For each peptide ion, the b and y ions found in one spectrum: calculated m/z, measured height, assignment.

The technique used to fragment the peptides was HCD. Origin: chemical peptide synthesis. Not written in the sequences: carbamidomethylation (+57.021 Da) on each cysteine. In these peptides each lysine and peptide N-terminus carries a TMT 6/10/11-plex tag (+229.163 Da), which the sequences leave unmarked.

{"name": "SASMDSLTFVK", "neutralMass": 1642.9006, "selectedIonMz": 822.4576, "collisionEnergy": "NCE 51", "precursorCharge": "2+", "Mz": [317.202, 376.276, 388.239, 475.271, 475.344, 606.312, 622.413, 721.339, 808.371, 921.455], "intensity": [1000, 340, 630, 600, 110, 170, 30, 990, 260, 30], "assignment": ["b1", "y1", "b2", "b3", "y2", "b4", "y3", "b5", "b6", "b7"]}

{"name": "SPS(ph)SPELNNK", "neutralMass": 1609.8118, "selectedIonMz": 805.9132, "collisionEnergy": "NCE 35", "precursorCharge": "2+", "Mz": [317.202, 376.276, 414.255, 472.274, 490.319, 515.790, 604.362, 717.446, 846.488, 943.541, 1030.573], "intensity": [1000, 320, 50, 60, 210, 20, 250, 200, 30, 390, 230], "assignment": ["b1", "y1", "b2", "y6++", "y2", "y7++", "y3", "y4", "y5", "y6", "y7"]}

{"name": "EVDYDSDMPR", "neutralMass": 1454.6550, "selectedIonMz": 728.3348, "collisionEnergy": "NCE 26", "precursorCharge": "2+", "Mz": [175.119, 272.172, 359.213, 403.212, 458.281, 573.308, 605.271, 851.398, 883.361, 998.388, 1053.457, 1097.457, 1184.498, 1281.551], "intensity": [120, 130, 150, 1000, 110, 460, 540, 500, 390, 80, 920, 120, 220, 70], "assignment": ["y1", "y2", "b1", "y3", "b2", "b3", "y5", "b5", "y7", "y8", "b7", "y9", "b8", "b9"]}

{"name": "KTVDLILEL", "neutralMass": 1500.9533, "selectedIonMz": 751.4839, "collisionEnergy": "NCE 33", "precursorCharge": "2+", "Mz": [261.145, 374.229, 451.789, 508.331, 564.873, 587.428, 621.415, 685.937, 787.544, 902.571, 1015.655, 1128.739, 1241.823], "intensity": [30, 30, 500, 590, 1000, 20, 750, 680, 10, 50, 70, 90, 30], "assignment": ["y2", "y3", "b4++", "b5++", "b6++", "b1", "b7++", "b8++", "b3", "b4", "b5", "b6", "b7"]}

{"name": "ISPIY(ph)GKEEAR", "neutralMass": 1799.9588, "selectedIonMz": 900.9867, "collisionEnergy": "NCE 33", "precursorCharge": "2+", "Mz": [175.119, 246.156, 343.254, 375.199, 430.286, 504.241, 640.423, 649.370, 686.347, 729.863, 778.412, 813.931, 861.499, 883.453, 918.521, 1161.550, 1371.687, 1426.775, 1458.719, 1555.817, 1626.854], "intensity": [110, 220, 450, 90, 380, 30, 40, 20, 110, 200, 20, 50, 1000, 100, 40, 20, 150, 10, 150, 60, 40], "assignment": ["y1", "y2", "b1", "y3", "b2", "y4", "b4", "b7++", "y9++", "y10++", "b9++", "b10++", "y5", "b5", "y6", "y7", "y9", "b8", "y10", "b9", "b10"]}

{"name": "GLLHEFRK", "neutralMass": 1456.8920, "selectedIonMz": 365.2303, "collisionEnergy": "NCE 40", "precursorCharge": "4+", "Mz": [266.692, 287.192, 315.854, 325.713, 340.226, 376.276, 390.234, 400.276, 404.748, 473.277, 513.360, 529.819], "intensity": [10, 1000, 30, 20, 150, 190, 10, 650, 110, 90, 190, 20], "assignment": ["y2++", "b1", "y5+++", "b4++", "y3++", "y1", "b5++", "b2", "y4++", "y5++", "b3", "y6++"]}

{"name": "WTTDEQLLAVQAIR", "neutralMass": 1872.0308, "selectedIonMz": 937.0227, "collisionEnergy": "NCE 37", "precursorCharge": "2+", "Mz": [175.119, 288.203, 359.240, 416.250, 487.299, 517.297, 586.367, 618.345, 657.404, 733.372, 770.488, 862.414, 883.572, 990.473, 1011.631, 1103.557, 1140.674, 1216.641, 1255.700, 1287.678, 1356.748, 1386.747, 1457.796, 1514.805, 1585.842], "intensity": [960, 120, 200, 1000, 220, 410, 180, 230, 320, 990, 280, 360, 220, 870, 380, 570, 930, 300, 240, 260, 330, 100, 600, 40, 20], "assignment": ["y1", "y2", "y3", "b1", "y4", "b2", "y5", "b3", "y6", "b4", "y7", "b5", "y8", "b6", "y9", "b7", "y10", "b8", "y11", "b9", "y12", "b10", "y13", "b11", "b12"]}

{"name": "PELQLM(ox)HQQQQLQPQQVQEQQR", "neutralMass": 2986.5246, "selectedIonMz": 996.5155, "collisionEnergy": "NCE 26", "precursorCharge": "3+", "Mz": [175.119, 303.178, 431.236, 456.266, 547.797, 560.279, 569.350, 570.791, 611.826, 675.856, 688.337, 697.408, 739.885, 787.406, 803.914, 810.492, 819.421, 860.456, 883.451, 915.464, 924.485, 947.480, 957.528, 1016.009, 1037.041, 1043.523, 1094.587, 1101.070, 1140.576, 1150.605, 1214.634, 1222.645, 1268.634, 1279.155, 1381.718, 1407.214, 1509.777], "intensity": [53, 39, 79, 26, 39, 66, 13, 118, 158, 145, 158, 26, 184, 79, 408, 53, 13, 447, 13, 79, 1000, 39, 66, 53, 53, 26, 66, 39, 803, 39, 26, 26, 158, 39, 66, 26, 39], "assignment": ["y1", "y2", "y3", "b2", "b7++", "y4", "b3", "y9++", "b8++", "b9++", "y5", "b4", "b10++", "y6", "b11++", "b5", "y13++", "b12++", "y14++", "y7", "b13++", "y15++", "b6", "y16++", "b15++", "y8", "b7", "b16++", "y9", "b17++", "b18++", "b8", "y10", "b19++", "y11", "b21++", "y12"]}

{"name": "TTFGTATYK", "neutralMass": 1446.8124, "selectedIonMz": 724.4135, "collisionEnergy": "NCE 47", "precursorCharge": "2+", "Mz": [331.218, 376.276, 432.266, 539.339, 579.334, 636.355, 640.387, 711.424, 737.403, 808.440, 812.472, 869.493, 909.488, 1016.561, 1117.609], "intensity": [1000, 700, 600, 320, 220, 310, 180, 110, 260, 130, 30, 60, 50, 20, 10], "assignment": ["b1", "y1", "b2", "y2", "b3", "b4", "y3", "y4", "b5", "b6", "y5", "y6", "b7", "y7", "y8"]}

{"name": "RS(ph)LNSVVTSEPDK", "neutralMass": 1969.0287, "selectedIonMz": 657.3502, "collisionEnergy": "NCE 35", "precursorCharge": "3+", "Mz": [193.639, 246.155, 277.138, 294.681, 359.203, 376.276, 386.271, 390.702, 434.218, 453.243, 483.752, 491.303, 533.286, 588.355, 627.326, 691.848, 717.398, 780.397, 804.430, 905.478, 1004.546, 1065.566], "intensity": [10, 10, 70, 210, 10, 610, 30, 260, 120, 10, 50, 200, 160, 1000, 10, 20, 90, 20, 160, 180, 60, 20], "assignment": ["b1++", "y2++", "b2++", "y3++", "y4++", "y1", "b1", "b4++", "b5++", "y6++", "b6++", "y2", "b7++", "y3", "b9++", "b10++", "y4", "b4", "y5", "y6", "y7", "b7"]}

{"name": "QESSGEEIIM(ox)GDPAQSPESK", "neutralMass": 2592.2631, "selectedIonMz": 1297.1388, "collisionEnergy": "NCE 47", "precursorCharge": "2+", "Mz": [358.229, 376.276, 463.308, 487.271, 574.303, 592.350, 661.335, 689.403, 718.357, 776.435, 847.399, 904.494, 976.442, 1072.584, 1089.526, 1202.610], "intensity": [1000, 460, 640, 780, 380, 50, 220, 810, 270, 270, 680, 30, 780, 110, 150, 60], "assignment": ["b1", "y1", "y2", "b2", "b3", "y3", "b4", "y4", "b5", "y5", "b6", "y6", "b7", "y8", "b8", "b9"]}

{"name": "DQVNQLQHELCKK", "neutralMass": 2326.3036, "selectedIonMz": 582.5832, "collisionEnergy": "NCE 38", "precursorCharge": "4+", "Mz": [345.197, 376.276, 424.921, 473.256, 503.828, 568.349, 572.324, 636.879, 686.367, 700.908, 757.450, 814.426, 927.510, 1055.568], "intensity": [870, 1000, 190, 990, 490, 650, 650, 650, 640, 170, 140, 410, 110, 80], "assignment": ["b1", "y1", "y6+++", "b2", "y4++", "y5++", "b3", "y6++", "b4", "y7++", "y8++", "b5", "b6", "b7"]}